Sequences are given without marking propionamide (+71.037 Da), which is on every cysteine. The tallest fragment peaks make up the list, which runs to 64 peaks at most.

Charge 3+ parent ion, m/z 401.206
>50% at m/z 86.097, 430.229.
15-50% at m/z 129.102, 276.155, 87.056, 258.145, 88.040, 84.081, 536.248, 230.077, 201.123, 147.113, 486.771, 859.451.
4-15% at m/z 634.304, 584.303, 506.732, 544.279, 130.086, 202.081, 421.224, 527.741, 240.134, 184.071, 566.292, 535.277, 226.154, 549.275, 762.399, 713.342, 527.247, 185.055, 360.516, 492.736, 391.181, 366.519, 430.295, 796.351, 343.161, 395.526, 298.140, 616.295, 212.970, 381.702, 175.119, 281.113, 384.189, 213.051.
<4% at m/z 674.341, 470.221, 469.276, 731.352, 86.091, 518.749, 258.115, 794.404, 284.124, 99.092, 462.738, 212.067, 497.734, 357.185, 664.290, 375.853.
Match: NDIPKDKDEK
Confidence in the match: 99%
Monoisotopic mass: 1200.5986 Da
Bonds covered: 8 of 9
Observed mass: 1200.596 Da
Stretches of unproven order: D6-K7
Peak labels: 86.097 -> imm. L/I, 430.229 -> y7²⁺, 129.102 -> y1-H2O, 276.155 -> y2, 87.056 -> a1, 258.145 -> y2-H2O, 88.040 -> imm. D, 84.081 -> imm. K-NH3, 230.077 -> b2, 147.113 -> y1, 486.771 -> y8²⁺, 859.451 -> y7, 634.304 -> y5, 584.303 -> int. PKDKD, 544.279 -> y9²⁺, 130.086 -> y1-NH3, 202.081 -> a2, 421.224 -> y7-H2O²⁺, 535.277 -> y9-H2O²⁺, 226.154 -> int. PK, 762.399 -> y6, 713.342 -> int. PKDKDE, 391.181 -> y3, 343.161 -> b3, 616.295 -> y5-H2O, 381.702 -> y6²⁺, 213.051 -> b2-NH3, 469.276 -> int. PKDK, 794.404 -> b7-NH3, 212.067 -> b2-H2O

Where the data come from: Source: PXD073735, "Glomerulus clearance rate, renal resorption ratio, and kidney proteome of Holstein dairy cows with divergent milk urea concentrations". Derived from Bos taurus. Sample conditions: strain: German Holstein; material: kidney cortex and medulla; medium: total mixed ration, 15% crude protein. The peptides come from proteins digested with trypsin. Instrument | Q Exactive HF.